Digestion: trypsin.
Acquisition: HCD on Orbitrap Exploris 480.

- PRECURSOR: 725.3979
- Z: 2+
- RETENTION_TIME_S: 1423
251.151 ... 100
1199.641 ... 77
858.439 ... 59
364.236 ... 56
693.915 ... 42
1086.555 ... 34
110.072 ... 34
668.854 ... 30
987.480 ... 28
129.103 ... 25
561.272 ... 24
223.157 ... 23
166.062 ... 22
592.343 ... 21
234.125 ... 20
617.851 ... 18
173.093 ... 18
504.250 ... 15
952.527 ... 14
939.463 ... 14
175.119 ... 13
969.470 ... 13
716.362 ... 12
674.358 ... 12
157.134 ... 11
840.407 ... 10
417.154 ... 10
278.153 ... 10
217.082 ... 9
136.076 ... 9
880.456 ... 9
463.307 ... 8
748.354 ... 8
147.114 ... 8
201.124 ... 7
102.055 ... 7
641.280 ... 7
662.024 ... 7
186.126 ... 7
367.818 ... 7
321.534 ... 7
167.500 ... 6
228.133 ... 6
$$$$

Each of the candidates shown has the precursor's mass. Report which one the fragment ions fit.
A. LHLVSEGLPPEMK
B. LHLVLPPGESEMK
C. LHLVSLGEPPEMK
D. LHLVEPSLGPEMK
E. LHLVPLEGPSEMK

Answer: D
Matched b and y ion counts: 10 for A, 9 for B, 10 for C, 14 for D and 9 for E.

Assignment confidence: very high
Assigned peaks: 102.055 = Imm-E | 110.072 = Imm-H | 129.103 = y1-H2O | 147.114 = y1 | 201.124 = internal SL | 223.157 = a2 | 251.151 = b2 | 278.153 = y2 | 364.236 = b3 | 463.307 = b4 | 504.250 = y4 | 561.272 = y5 | 592.343 = b5 | 668.854 = y12^2 | 674.358 = y6 | 858.439 = y8 | 969.470 = y9-H2O | 987.480 = y9 | 1086.555 = y10 | 1199.641 = y11